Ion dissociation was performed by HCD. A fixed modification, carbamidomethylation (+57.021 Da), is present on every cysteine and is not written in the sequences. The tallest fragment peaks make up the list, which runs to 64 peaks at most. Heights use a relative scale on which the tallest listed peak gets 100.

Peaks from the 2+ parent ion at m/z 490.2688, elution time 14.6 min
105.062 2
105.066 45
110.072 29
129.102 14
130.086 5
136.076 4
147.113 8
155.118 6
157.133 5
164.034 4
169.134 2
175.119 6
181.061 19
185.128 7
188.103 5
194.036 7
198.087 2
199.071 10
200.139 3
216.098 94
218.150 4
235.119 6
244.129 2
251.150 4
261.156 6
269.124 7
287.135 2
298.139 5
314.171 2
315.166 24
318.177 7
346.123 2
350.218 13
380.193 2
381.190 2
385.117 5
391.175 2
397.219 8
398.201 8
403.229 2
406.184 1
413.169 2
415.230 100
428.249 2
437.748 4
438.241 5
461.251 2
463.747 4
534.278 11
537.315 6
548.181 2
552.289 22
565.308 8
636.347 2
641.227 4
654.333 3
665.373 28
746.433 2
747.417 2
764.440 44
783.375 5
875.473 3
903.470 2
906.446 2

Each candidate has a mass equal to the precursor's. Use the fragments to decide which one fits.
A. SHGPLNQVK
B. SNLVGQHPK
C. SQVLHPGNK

Option C.

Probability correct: 99%
Ions assigned:
147.113 y1 +K
261.156 y2 +N
318.177 y3 +G
415.230 y4 +P
552.289 y5 +H
665.373 y6 +L
764.440 y7 +V
216.098 b2 +SQ
315.166 b3 +V
428.249 b4 +L
565.308 b5 +H
129.102 y1-H2O
130.086 y1-NH3
244.129 y2-NH3
397.219 y4-H2O
398.201 y4-NH3
747.417 y7-NH3
875.473 y8-NH3
438.241 y8-NH3²⁺
198.087 b2-H2O
199.071 b2-NH3
298.139 b3-NH3
188.103 a2
537.315 a5
235.119 internal-HP
251.150 internal-LH
269.124 internal-PGN
350.218 internal-VLH
406.184 internal-HPGN
110.072 H immonium